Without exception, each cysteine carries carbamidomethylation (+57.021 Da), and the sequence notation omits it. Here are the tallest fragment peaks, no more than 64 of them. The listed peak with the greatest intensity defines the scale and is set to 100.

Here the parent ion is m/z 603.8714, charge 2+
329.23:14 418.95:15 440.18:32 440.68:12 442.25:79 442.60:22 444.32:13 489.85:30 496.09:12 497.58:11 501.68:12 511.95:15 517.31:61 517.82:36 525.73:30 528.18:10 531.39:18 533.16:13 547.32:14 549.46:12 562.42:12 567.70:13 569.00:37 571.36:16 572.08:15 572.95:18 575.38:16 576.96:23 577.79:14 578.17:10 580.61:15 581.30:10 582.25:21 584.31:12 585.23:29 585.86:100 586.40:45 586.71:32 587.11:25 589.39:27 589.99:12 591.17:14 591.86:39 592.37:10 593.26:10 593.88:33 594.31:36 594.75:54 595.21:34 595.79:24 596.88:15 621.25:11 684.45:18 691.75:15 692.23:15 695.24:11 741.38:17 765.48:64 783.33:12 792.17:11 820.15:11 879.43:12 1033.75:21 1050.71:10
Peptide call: GVPLRIEIGPR
Assignment confidence: 99%
Molecular formula: C54H95N17O14
Theoretical neutral mass: 1205.7244 Da
Matched intensity: 21%
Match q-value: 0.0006
Precursor neutral mass: 1205.728 Da
Order taken from the database: P3-R5, G9-R11
Peak annotations:
m/z 442.25: y4
m/z 765.48: b7
m/z 594.75: p-18^2
m/z 525.73: y9^2
m/z 684.45: y6
m/z 571.36: y5
m/z 575.38: y10^2
m/z 329.23: y3
m/z 1050.71: y9

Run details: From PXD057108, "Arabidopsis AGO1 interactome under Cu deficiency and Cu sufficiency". The biological material was derived from Arabidopsis thaliana. Sample details: strain: Col-0; material: seedlings; time: 12 days growth; extract: Strep-Tactin affinity purification of TST-AGO1 complexes. Protease for the digest: trypsin. Fragmentation was carried out by CID, with Orbitrap Fusion as the instrument. Fragment masses are of low resolution, good to about 0.5 m/z.